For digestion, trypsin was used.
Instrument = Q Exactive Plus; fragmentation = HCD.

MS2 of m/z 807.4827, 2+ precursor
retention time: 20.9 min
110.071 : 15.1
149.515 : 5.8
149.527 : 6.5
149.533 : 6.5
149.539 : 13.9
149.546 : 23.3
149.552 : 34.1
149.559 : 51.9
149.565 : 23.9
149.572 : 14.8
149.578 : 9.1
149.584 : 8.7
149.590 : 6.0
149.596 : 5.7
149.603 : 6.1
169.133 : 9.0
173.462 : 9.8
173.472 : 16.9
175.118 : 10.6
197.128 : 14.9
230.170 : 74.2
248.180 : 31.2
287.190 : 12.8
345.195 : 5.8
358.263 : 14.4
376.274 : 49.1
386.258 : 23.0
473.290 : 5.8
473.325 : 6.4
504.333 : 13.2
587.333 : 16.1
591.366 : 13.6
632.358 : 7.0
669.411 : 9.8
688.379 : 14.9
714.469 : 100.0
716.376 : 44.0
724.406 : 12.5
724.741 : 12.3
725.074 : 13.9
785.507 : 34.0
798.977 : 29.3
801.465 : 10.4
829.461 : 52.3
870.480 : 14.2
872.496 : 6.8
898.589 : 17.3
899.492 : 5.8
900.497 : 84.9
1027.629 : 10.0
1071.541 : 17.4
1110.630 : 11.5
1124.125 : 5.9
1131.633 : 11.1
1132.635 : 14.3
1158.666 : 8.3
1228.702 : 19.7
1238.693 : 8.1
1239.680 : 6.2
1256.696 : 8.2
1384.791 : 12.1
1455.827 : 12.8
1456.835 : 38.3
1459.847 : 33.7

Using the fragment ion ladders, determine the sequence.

The precursor m/z of 807.4827 at charge 2+ translates to a neutral mass of 1612.951 Da.

For the y series, read from the C-terminus and start from water plus a proton (19.018):
y1 376.274: +357.256 = K(+229.16)
y2 504.333: +128.059 = Q
y4 714.469: +210.136 = a gap that could be L/I + P
y5 785.507: +71.038 = A
y6 898.589: +113.082 = L/I
y7 1027.629: +129.040 = E
y9 1228.702: +201.073 = a gap that could be N + S
Interval from the last y ion to the full peptide (MH+): 385.26 = a gap that could be R, or G + V, after taking off the terminal +229.16

b ladder (N-terminus first), start = proton (1.007):
b1 287.190: +286.183 = G with the terminal +229.16
b2 386.258: +99.068 = V
b3 473.290: +87.032 = S
b4 587.333: +114.043 = N
b5 716.376: +129.043 = E
b6 829.461: +113.085 = L/I
b7 900.497: +71.036 = A
b9 1110.630: +210.133 = a gap that could be L/I + P
b10 1238.693: +128.063 = Q
From the final b ion to the full peptide (MH+, water subtracted): 357.25 = K(+229.16)

Result: (+229.16)-GVSNELA(210.133 Da)QK(+229.16), incomplete where a mass is shown. I and L are not distinguished.

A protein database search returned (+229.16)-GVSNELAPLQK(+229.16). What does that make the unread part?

PL weighs 210.137, for the gap of 210.133.
Peptide mass: 1612.955 Da (calculated).

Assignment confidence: 0.99
Peak annotations:
230.170 → tag ion
287.190 → b1
358.263 → a2
376.274 → y1
386.258 → b2
473.290 → b3
504.333 → y2
587.333 → b4
688.379 → a5
714.469 → y4
716.376 → b5
785.507 → y5
798.977 → precursor-NH3++
801.465 → a6
829.461 → b6
872.496 → a7
898.589 → y6
900.497 → b7
1027.629 → y7
1110.630 → b9
1228.702 → y9
1238.693 → b10